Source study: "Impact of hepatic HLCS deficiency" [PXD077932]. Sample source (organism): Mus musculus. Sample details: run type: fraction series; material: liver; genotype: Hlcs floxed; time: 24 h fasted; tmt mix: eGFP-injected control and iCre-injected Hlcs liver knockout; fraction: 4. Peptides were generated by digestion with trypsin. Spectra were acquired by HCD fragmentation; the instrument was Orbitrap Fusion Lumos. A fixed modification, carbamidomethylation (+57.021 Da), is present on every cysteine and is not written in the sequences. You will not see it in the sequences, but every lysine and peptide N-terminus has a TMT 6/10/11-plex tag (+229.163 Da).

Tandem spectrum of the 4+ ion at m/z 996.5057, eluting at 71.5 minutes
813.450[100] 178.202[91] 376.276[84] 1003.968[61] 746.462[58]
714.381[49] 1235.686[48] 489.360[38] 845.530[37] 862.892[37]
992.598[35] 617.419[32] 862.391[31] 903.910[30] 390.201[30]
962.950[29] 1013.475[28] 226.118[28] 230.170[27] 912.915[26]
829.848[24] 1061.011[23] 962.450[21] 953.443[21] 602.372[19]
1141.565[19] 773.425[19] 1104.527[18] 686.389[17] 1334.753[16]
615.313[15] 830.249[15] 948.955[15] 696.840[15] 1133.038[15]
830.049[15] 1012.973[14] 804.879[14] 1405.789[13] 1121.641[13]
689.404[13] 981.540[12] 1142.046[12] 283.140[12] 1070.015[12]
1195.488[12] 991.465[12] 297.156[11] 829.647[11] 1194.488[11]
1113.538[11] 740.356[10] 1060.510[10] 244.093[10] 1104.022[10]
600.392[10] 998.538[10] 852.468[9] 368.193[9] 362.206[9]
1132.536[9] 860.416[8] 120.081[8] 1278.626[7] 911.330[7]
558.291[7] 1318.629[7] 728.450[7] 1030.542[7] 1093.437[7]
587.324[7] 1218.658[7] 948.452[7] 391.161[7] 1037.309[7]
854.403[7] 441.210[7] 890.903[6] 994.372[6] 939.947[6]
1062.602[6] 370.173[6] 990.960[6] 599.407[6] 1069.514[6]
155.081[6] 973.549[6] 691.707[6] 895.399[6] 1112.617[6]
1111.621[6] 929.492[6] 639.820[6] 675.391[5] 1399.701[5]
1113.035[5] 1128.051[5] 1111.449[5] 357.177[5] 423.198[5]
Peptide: CPAGVVPACHNSEDTVTISGPQAAVNEFVEQLK - confident
Modified residues: only the fixed ones | Molecular formula: C166[13C]8H278N44[15N]2O56S2 | Calculated mass: 3981.9970 Da | Precursor mass error: -0.8 ppm | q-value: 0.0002 | Order taken from the database: P2-A3, P7-A8, G20-A23
Assignments: y1 +K at 376.28 | y2 +L at 489.36 | y3 +Q at 617.42 | y4 +E at 746.46 | y5 +V at 845.53 | y6 +F at 992.60 | y7 +E at 1121.64 | y8 +N at 1235.69 | y9 +V at 1334.75 | y10 +A at 1405.79 | b1 +C at 390.20 | b3 +PA at 558.29 | b4 +G at 615.31 | b5 +V at 714.38 | b6 +V at 813.45 | b8 +PA at 981.54 | b9 +C at 1141.57 | b10 +H at 1278.63 | b10++ at 639.82 | b11++ +N at 696.84 | b12++ +S at 740.36 | b13++ +E at 804.88 | b14++ +D at 862.39 | b15++ +T at 912.92 | b16++ +V at 962.45 | b17++ +T at 1012.97 | b18++ +I at 1069.51 | b19++ +S at 1113.04 | y3-H2O at 599.41 | y3-NH3 at 600.39 | y4-H2O at 728.45 | y8-NH3 at 1218.66 | b15-H2O++ at 903.91 | b16-H2O++ at 953.44 | b17-H2O++ at 1003.97 | b18-H2O++ at 1060.51 | b18-NH3++ at 1061.01 | b19-H2O++ at 1104.02 | b19-NH3++ at 1104.53 | b20-H2O++ at 1132.54 | b20-NH3++ at 1133.04 | a1 at 362.21 | a5 at 686.39 | int(GP) at 155.08 | int(PQ) at 226.12 | int(NE) at 244.09 | int(GPQ) at 283.14 | int(PQA) at 297.16 | int(VEQ) at 357.18 | int(PQAA) at 368.19 | int(SGPQ) at 370.17 | int(NEF) at 391.16 | F immonium at 120.08 | tag ion at 230.17 | b14++ iso1 at 862.89 | b16++ iso1 at 962.95 | b17++ iso1 at 1013.48 | b18++ iso1 at 1070.02 | b19++ iso1 at 1113.54